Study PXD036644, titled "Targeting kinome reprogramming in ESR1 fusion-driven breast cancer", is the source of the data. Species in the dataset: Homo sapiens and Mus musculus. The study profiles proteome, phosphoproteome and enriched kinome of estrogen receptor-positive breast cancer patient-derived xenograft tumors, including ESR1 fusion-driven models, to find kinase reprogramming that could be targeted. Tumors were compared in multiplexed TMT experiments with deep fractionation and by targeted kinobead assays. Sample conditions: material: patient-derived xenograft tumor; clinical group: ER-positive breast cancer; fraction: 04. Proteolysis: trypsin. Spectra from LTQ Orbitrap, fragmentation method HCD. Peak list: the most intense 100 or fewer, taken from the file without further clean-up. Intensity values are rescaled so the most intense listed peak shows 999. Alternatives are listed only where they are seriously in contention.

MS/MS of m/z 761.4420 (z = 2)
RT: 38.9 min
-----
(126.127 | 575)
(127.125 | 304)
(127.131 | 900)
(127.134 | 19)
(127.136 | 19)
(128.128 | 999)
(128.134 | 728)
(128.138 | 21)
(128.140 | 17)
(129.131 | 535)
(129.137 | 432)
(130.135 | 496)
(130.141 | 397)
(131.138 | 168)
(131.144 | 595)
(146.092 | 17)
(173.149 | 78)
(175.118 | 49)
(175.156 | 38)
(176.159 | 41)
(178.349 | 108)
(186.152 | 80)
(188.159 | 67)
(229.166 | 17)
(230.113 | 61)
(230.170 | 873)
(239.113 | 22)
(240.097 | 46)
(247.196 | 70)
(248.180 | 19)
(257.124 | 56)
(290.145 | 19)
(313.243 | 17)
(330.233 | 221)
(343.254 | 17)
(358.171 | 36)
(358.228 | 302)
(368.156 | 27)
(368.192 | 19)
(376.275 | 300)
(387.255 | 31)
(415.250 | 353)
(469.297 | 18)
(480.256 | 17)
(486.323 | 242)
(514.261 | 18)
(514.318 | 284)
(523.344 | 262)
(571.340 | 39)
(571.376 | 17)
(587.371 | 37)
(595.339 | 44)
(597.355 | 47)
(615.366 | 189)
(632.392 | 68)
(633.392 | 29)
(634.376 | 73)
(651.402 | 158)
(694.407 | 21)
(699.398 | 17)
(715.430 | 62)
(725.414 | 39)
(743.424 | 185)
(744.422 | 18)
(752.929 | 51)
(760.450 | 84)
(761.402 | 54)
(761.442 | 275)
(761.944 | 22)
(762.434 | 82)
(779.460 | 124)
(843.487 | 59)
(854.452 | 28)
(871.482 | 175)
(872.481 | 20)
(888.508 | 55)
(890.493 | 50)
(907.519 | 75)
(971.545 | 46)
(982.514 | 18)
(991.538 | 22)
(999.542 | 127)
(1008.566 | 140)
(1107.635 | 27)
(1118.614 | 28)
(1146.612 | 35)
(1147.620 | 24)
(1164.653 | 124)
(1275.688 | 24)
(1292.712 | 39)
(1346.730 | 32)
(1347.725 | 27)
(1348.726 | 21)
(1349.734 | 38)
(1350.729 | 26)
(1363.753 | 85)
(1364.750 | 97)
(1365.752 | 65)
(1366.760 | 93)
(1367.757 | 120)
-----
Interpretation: [+229.1629]-QGVTQQQFK[+229.1629]
Probability: 99%
Modifications: a TMT 6/10/11-plex tag on the N-terminus and a TMT 6/10/11-plex tag on K9
Elemental formula: C62[13C]8H114N16[15N]2O19
Theoretical neutral mass: 1520.8717 Da
Mass error: -1.5 ppm
Bonds covered: 8 of 8
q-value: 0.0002
Stretches of unproven order: none
Explained peaks:
mz,ion
126.13,reporter ion
127.13,reporter ion
127.13,reporter ion
127.13,reporter ion
127.14,reporter ion
128.13,reporter ion
128.13,reporter ion
128.14,reporter ion
128.14,reporter ion
129.13,reporter ion
129.14,reporter ion
130.14,reporter ion
130.14,reporter ion
131.14,reporter ion
131.14,reporter ion
230.11,int. TQ
230.17,tag ion
257.12,int. QQ
330.23,a1
358.17,int. TQQ
358.23,b1
376.28,y1
387.26,a2
415.25,b2
486.32,a3
514.32,b3
523.34,y2
587.37,a4
597.36,b4-H2O
615.37,b4
633.39,y3-H2O
634.38,y3-NH3
651.40,y3
715.43,a5
725.41,b5-H2O
743.42,b5
744.42,b5 13C
752.93,parent-NH3^2
761.44,parent^2
761.94,parent^2 13C
779.46,y4
843.49,a6
854.45,b6-NH3
871.48,b6
872.48,b6 13C
890.49,y5-NH3
907.52,y5
971.55,a7
982.51,b7-NH3
991.54,y6-NH3
999.54,b7
1008.57,y6
1107.64,y7
1118.61,a8
1146.61,b8
1147.62,b8 13C
1164.65,y8